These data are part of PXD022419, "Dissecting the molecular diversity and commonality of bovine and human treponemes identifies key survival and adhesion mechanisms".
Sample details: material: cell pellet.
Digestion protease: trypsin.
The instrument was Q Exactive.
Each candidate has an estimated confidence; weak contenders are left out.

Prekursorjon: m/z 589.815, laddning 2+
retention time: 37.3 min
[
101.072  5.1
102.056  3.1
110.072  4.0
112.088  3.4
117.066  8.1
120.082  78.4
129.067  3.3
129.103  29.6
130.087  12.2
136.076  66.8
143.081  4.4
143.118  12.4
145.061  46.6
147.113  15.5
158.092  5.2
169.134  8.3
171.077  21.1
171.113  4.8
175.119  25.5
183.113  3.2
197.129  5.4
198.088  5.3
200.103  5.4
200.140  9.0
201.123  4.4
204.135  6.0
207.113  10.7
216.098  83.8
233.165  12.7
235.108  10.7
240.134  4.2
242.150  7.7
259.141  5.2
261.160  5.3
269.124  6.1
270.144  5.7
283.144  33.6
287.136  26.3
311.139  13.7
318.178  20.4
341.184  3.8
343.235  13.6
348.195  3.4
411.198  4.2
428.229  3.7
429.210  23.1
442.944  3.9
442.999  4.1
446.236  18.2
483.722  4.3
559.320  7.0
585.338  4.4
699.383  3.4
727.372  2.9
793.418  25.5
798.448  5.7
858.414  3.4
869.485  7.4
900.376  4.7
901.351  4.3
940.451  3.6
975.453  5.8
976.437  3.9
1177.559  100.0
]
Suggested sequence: SGAAVSFIQNGK 99%
Modified residues: none
Calculated monoisotopic mass: 1177.6091 Da
Intensity explained: 56%
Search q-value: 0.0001
Precursor neutral mass: 1177.615 Da
Order not fixed by the main ion series: S1-G2, S6-F7
Fragment annotation:
101.07	immonium Q
117.07	a2
120.08	immonium F
129.07	GA internal
129.10	y1-H2O
130.09	y1-NH3
143.08	AA internal
143.12	AV-CO internal
145.06	b2
147.11	y1
171.11	AV internal
198.09	b3-H2O
200.10	GAA internal
204.14	y2
207.11	SF-CO internal
216.10	b3
233.17	FI-CO internal
235.11	SF internal
242.15	IQ internal
259.14	a4
261.16	FI internal
269.12	b4-H2O
287.14	b4
318.18	y3
348.20	SFI internal
428.23	y4-H2O
429.21	y4-NH3
446.24	y4
559.32	y5
793.42	y7